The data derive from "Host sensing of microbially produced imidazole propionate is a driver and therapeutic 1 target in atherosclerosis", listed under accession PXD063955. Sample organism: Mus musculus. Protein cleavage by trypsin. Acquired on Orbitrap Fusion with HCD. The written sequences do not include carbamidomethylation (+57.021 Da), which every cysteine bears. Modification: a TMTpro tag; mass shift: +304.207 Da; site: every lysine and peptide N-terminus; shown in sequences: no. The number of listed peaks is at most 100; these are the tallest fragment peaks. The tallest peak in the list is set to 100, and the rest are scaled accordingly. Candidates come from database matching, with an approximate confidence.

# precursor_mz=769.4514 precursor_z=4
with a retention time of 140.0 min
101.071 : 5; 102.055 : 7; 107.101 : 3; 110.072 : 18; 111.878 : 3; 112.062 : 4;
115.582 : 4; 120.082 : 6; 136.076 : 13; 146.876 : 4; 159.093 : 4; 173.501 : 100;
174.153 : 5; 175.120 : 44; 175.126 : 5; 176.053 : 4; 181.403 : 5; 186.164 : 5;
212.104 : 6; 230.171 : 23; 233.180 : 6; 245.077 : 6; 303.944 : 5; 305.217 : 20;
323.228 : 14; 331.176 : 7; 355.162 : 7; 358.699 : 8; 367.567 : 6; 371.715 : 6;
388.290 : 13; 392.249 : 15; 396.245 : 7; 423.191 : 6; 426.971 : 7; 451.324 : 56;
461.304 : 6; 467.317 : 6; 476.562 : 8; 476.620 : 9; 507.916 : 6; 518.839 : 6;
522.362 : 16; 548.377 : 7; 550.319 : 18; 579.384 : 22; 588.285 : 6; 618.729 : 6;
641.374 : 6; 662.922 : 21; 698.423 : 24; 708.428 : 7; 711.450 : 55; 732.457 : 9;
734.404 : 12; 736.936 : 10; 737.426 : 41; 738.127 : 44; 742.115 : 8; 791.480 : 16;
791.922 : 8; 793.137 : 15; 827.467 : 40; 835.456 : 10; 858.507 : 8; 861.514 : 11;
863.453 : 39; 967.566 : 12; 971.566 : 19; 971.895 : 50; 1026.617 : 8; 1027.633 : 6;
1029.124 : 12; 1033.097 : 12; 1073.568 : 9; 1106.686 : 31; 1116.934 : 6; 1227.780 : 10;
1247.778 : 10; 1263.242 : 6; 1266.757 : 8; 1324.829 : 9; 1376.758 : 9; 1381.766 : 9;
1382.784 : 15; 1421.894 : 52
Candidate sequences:
1) STGPSEPGGFKPPPKPVIVDR [high]
Mods: only the fixed ones | Monoisotopic mass: 3073.7746 Da | Precursor mass error: +0.6 ppm | Share of listed intensity explained: 43% | Bonds covered: 12 of 20 | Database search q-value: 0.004 | Measured neutral mass: 3073.776 Da | Order not fixed by the main ion series: P4-S5, P7-F10, P14-K15, P16-V17, I18-D20
Annotation: y_1 at 175.12 | y_6 at 698.42 | y_8 at 1227.78 | y_9 at 1324.83 | y_9++ at 662.92 | y_10 at 1421.89 | y_10++ at 711.45 | y_11+++ at 618.73 | y_15++ at 1106.69 | y_15+++ at 738.13 | y_18++ at 1263.24 | y_19+++ at 861.51 | b_1 at 392.25 | b_3 at 550.32 | b_5 at 734.40 | b_6 at 863.45 | b_11++ at 827.47 | b_15+++ at 793.14 | b_17+++ at 858.51 | b_20+++ at 967.57 | a_6 at 835.46 | int PGG at 212.10 | int PGGFK at 791.48 | immonium E at 102.06 | immonium F at 120.08 | cleaved tag at 305.22